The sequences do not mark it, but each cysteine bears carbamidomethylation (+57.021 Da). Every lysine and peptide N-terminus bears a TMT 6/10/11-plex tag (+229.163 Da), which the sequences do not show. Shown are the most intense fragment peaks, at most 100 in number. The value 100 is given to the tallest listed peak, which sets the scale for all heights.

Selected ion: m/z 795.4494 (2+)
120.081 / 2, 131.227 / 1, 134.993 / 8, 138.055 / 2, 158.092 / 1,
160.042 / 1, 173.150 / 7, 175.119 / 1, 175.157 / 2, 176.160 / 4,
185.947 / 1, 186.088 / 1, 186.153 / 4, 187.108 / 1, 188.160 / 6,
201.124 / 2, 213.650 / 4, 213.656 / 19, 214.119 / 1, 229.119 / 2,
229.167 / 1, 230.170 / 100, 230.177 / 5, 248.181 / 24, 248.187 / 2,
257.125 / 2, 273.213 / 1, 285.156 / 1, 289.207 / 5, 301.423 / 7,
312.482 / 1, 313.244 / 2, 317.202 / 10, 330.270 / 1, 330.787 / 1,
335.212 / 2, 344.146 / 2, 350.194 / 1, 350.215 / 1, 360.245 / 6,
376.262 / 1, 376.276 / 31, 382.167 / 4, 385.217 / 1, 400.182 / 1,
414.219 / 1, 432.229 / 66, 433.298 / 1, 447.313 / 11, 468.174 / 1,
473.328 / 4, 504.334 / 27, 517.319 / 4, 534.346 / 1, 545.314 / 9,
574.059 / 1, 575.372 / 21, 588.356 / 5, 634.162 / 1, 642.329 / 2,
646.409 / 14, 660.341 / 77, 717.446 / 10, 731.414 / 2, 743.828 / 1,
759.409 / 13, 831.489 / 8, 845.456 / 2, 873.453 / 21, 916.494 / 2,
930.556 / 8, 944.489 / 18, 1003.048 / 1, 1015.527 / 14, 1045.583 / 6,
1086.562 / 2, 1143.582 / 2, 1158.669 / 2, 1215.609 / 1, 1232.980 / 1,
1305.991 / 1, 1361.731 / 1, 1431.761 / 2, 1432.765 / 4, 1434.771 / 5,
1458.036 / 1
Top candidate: SDIDVNAAAGAK - 0.99
Modified residues: only the fixed ones | Formula: C62[13C]8H118N16[15N]2O23 | Monoisotopic mass: 1588.8826 Da | Explained intensity: 76% | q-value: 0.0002 | From protein: CLIP-associating protein 2 (Clasp2, Q8BRT1) | Protein positions: 376-387 | Observed mass: 1588.884 Da | Residues whose order the peaks leave open: none
Ions assigned: 158.092 (int. NA-CO), 186.088 (int. NA), 201.124 (int. DI-CO), 214.119 (int. VN), 229.119 (int. DI), 230.170 (cleaved tag), 257.125 (int. NAA), 285.156 (int. VNA), 289.207 (a1), 317.202 (b1), 344.146 (int. DID), 376.276 (y1), 400.182 (int. DVNA), 414.219 (b2-H2O), 432.229 (b2), 447.313 (y2), 504.334 (y3), 517.319 (a3), 545.314 (b3), 575.372 (y4), 642.329 (b4-H2O), 646.409 (y5), 660.341 (b4), 717.446 (y6), 731.414 (a5), 759.409 (b5), 831.489 (y7), 845.456 (a6), 873.453 (b6), 916.494 (a7), 930.556 (y8), 944.489 (b7), 1015.527 (b8), 1045.583 (y9), 1086.562 (b9), 1143.582 (b10), 1158.669 (y10)

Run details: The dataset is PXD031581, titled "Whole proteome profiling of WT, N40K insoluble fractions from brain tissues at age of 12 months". Sample: Mus musculus. Conditions of this sample: run type: fraction series; material: hippocampus; time: 12 months of age; extract: RIPA-insoluble fraction (8 M urea, 2% SDS); tmt mix: wild type and N40K transgenic; fraction: 33. Proteolysis was carried out with trypsin. Instrument: Q Exactive HF, HCD.